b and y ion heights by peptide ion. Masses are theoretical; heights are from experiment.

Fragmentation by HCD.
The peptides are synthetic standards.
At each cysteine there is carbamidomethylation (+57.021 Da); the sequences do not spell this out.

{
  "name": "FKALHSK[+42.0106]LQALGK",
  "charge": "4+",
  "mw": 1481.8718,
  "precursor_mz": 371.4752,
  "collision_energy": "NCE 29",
  "mz_values": [147.113, 159.113, 194.631, 204.134, 276.171, 299.179, 317.218, 347.208, 388.255, 427.256, 427.748, 460.292, 484.290, 548.319, 597.351, 629.398, 684.383, 854.488, 967.572],
  "intensity_values": [27, 4, 1, 100, 13, 2, 46, 3, 31, 3, 54, 2, 32, 8, 10, 1, 6, 9, 3],
  "ann": ["y1", "y3^2", "y4^2", "y2", "b2", "b5^2", "y3", "b3", "y4", "b11^3", "b7^2", "b4", "b8^2", "b9^2", "b5", "y6", "b6", "b7", "b8"]
}

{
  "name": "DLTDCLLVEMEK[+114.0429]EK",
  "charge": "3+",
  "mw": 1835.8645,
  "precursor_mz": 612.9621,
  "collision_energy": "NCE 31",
  "mz_values": [147.113, 229.118, 276.155, 330.166, 389.692, 454.213, 503.747, 518.293, 560.289, 605.224, 647.336, 696.847, 718.308, 754.360, 778.376, 804.884, 831.392, 907.419, 930.460, 1006.487, 1119.571, 1232.656, 1392.686],
  "intensity_values": [6, 39, 7, 7, 6, 3, 3, 23, 2, 7, 30, 10, 18, 6, 55, 19, 16, 100, 2, 78, 40, 10, 1],
  "ann": ["y1", "b2", "y2", "b3", "y5^2", "y6^2", "y7^2", "y3", "y8^2", "b5", "y4", "y10^2", "b6", "y11^2", "y5", "y12^2", "b7", "y6", "b8", "y7", "y8", "y9", "y10"]
}

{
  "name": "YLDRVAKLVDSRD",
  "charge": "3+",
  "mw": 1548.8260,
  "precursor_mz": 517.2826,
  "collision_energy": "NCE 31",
  "mz_values": [277.155, 352.682, 377.178, 416.730, 423.745, 480.287, 492.205, 529.821, 548.283, 579.833, 587.335, 591.273, 637.347, 647.351, 693.889, 704.357, 718.388, 832.452, 846.483],
  "intensity_values": [12, 5, 85, 6, 11, 49, 68, 11, 8, 15, 8, 100, 56, 10, 41, 52, 39, 7, 50],
  "ann": ["b2", "y6^2", "y3", "y7^2", "b7^2", "b8^2", "y4", "b9^2", "b4", "y10^2", "b10^2", "y5", "y11^2", "b5", "y12^2", "y6", "b6", "y7", "b7"]
}

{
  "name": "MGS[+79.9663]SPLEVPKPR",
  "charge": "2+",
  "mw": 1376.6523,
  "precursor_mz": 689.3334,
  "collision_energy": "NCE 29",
  "mz_values": [175.119, 189.069, 272.172, 356.068, 400.267, 468.287, 497.319, 511.803, 595.302, 596.388, 623.813, 725.430, 838.515, 935.567, 1022.599],
  "intensity_values": [7, 7, 21, 4, 3, 46, 100, 25, 21, 56, 3, 26, 14, 71, 12],
  "ann": ["y1", "b2", "y2", "b3", "y3", "y8^2", "y4", "y9^2", "y10^2", "y5", "y11^2", "y6", "y7", "y8", "y9"]
}

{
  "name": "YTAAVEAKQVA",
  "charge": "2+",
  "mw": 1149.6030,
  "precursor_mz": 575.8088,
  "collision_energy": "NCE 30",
  "mz_values": [189.123, 265.118, 336.155, 372.716, 407.193, 445.277, 481.751, 506.261, 516.314, 635.304, 645.357, 706.341, 744.425, 815.462, 834.436, 886.499, 962.494, 987.547],
  "intensity_values": [29, 100, 34, 8, 45, 42, 15, 15, 37, 12, 80, 20, 53, 34, 22, 79, 64, 15],
  "ann": ["y2", "b2", "b3", "y7^2", "b4", "y4", "b9^2", "b5", "y5", "b6", "y6", "b7", "y7", "y8", "b8", "y9", "b9", "y10"]
}

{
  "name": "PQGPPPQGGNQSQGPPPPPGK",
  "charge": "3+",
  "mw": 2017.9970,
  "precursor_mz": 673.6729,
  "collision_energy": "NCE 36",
  "mz_values": [147.113, 204.134, 226.119, 283.140, 296.676, 301.187, 345.203, 380.193, 398.240, 477.246, 495.293, 592.345, 689.398, 702.357, 746.420, 816.400, 930.443, 961.510],
  "intensity_values": [15, 6, 35, 27, 4, 44, 27, 33, 96, 46, 100, 92, 34, 24, 43, 15, 14, 26],
  "ann": ["y1", "y2", "b2", "b3", "y6^2", "y3", "y7^2", "b4", "y4", "b5", "y5", "y6", "y7", "b7", "y8", "b9", "b10", "y10"]
}

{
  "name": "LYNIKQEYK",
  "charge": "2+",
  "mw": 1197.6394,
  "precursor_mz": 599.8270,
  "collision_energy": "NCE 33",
  "mz_values": [147.113, 277.155, 310.176, 391.198, 439.219, 461.753, 543.285, 567.277],
  "intensity_values": [100, 63, 68, 63, 20, 9, 8, 50],
  "ann": ["y1", "b2", "y2", "b3", "y3", "y7^2", "y8^2", "y4"]
}